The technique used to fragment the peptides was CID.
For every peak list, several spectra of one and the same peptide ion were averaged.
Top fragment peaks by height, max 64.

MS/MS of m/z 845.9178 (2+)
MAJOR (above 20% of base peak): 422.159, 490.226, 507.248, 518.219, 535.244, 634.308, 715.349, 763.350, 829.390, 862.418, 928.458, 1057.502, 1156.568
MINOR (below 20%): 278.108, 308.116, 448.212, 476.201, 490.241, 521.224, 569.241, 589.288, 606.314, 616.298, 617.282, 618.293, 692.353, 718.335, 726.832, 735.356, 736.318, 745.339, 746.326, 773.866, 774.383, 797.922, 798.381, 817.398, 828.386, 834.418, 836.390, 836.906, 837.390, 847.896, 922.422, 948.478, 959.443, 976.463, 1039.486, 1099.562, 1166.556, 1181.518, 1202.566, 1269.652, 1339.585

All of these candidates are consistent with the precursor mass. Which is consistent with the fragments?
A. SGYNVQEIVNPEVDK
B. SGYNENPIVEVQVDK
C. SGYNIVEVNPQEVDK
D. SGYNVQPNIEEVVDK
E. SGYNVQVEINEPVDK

Option C, SGYNIVEVNPQEVDK. In terms of matched b and y ions, the counts are 7 for A, 6 for B, 17 for C, 8 for D and 6 for E.

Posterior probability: 0.99
Peak labels: 490.241 = y4, 618.293 = y5, 715.349 = y6, 829.390 = y7, 928.458 = y8, 1057.502 = y9, 1156.568 = y10, 1269.652 = y11, 692.353 = y12^2, 773.866 = y13^2, 308.116 = b3, 422.159 = b4, 535.244 = b5, 634.308 = b6, 763.350 = b7, 862.418 = b8, 976.463 = b9, 1039.486 = y9-H2O, 518.219 = b5-NH3, 616.298 = b6-H2O, 617.282 = b6-NH3, 745.339 = b7-H2O, 746.326 = b7-NH3, 959.443 = b9-NH3, 507.248 = a5, 606.314 = a6, 735.356 = a7, 834.418 = a8, 836.906 = precursor-H2O^2, 837.390 = precursor-NH3^2, 278.108 = int(YN), 448.212 = int(GYNI), 569.241 = int(PQEVD)